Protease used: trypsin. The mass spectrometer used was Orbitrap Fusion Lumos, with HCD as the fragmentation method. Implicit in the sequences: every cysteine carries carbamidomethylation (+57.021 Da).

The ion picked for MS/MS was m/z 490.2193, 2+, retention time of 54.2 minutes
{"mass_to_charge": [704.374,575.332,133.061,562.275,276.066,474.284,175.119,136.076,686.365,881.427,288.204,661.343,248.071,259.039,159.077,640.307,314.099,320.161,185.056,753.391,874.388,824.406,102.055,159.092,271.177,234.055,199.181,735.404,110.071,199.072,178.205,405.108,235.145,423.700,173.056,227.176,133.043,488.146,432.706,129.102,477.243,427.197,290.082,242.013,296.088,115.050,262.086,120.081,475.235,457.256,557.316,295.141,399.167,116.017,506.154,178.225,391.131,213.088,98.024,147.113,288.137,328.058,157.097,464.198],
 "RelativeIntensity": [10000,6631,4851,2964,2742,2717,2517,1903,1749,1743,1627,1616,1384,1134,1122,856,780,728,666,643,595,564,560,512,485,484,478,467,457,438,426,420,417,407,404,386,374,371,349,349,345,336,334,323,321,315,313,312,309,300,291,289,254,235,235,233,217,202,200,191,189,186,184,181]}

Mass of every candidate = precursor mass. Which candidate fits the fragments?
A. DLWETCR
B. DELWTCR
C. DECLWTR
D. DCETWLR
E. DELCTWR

Which one? D, DCETWLR. Matching the b and y ions to the spectrum gives 2 for A, 2 for B, 4 for C, 9 for D and 2 for E.

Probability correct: 0.99
Marked peaks:
y1+ 175.119
y2+ 288.204
y3+ 474.284
y4+ 575.332
y5+ 704.374
y6++ 432.706
b2+ 276.066
b3+ 405.108
b4+ 506.154
y2-NH3+ 271.177
y3-NH3+ 457.256
y4-H2O+ 557.316
y5-H2O+ 686.365
y6-H2O++ 423.700
b4-H2O+ 488.146
a2+ 248.071
int. CE-CO 262.086
int. TW 288.137
int. CE 290.082
int. CET 391.131
E immonium 102.055
C(cam) immonium 133.043
W immonium 159.092